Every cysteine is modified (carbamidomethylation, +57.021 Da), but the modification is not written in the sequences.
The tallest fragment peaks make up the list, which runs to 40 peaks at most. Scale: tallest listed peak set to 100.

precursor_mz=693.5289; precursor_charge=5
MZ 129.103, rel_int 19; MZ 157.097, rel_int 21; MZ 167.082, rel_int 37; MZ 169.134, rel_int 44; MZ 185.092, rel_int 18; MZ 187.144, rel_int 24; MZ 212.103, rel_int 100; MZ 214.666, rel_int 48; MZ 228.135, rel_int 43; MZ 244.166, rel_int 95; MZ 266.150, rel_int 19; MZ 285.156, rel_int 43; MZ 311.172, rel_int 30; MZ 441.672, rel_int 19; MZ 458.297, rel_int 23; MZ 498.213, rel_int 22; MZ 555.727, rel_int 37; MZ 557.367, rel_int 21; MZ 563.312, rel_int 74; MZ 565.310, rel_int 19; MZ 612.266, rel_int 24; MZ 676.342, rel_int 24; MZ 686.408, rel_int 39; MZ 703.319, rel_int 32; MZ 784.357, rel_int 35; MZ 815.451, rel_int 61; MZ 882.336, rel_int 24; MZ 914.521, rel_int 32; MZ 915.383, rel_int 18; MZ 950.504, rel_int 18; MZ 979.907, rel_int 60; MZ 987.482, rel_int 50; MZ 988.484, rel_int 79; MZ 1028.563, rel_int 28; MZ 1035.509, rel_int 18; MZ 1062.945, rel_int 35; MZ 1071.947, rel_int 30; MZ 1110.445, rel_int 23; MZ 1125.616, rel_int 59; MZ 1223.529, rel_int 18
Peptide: GHREEEQEDLTKDM[Oxidation]DEPSPVPNVEEVTLPK, very strong, 99%
Mods: oxidation on M14
Formula: C145H231N39O57S
Monoisotopic mass: 3462.6097 Da
Matched intensity: 66%
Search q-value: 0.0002
Organism: Homo sapiens
Measured neutral mass: 3462.608 Da
Residues the ladder does not order: G1-E8, T11-D13, M14-D15, P17-S18, P19-V20, T27-L28, P29-K30
Peak annotations: 129.103: y1-H2O; 157.097: int(PS-CO); 167.082: int(PS-H2O); 185.092: int(PS); 212.103: int(PN); 244.166: y2; 311.172: int(VPN); 458.297: y4; 498.213: b8 2+; 555.727: b9 2+; 557.367: y5; 563.312: y10 2+; 612.266: b10 2+; 686.408: y6; 784.357: b13 2+; 815.451: y7; 914.521: y8; 915.383: b15 2+; 979.907: b16 2+; 1028.563: y9; 1062.945: b18-H2O 2+; 1071.947: b18 2+; 1110.445: b9; 1125.616: y10; 1223.529: b10

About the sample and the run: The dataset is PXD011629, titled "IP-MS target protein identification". Recorded for this sample: material: SDS-PAGE gel band of immunoprecipitate; treatment: immunoprecipitation with monoclonal antibody; extract: antibody pull-down, in-gel digest. The digestion used trypsin. Fragmented using HCD.